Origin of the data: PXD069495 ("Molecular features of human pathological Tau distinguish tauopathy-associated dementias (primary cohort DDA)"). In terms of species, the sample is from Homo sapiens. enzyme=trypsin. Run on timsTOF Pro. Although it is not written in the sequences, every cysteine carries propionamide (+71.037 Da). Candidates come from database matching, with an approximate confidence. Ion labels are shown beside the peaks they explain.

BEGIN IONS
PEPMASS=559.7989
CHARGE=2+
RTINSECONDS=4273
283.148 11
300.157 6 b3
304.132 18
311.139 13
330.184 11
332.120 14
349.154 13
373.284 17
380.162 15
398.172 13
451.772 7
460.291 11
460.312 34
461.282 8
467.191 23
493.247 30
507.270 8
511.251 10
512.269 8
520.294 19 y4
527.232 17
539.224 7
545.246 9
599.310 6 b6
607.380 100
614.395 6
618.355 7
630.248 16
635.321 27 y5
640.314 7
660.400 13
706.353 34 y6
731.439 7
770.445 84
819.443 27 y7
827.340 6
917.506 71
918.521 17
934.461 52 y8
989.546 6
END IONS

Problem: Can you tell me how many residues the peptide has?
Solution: Number of residues: 10.

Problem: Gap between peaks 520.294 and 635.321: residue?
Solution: Taking the difference yields 115.027, in agreement with aspartate (D), residue mass 115.027.

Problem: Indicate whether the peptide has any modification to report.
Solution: No.

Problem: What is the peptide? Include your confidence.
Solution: ALDLADMITR
Estimated confidence: 99%
Competing matches: none close

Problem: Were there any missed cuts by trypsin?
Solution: No, none.

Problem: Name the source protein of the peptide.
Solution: DNA ligase 3 (LIG3, P49916), residues 639 to 648.

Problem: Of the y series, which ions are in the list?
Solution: y4, y5, y6, y7 and y8.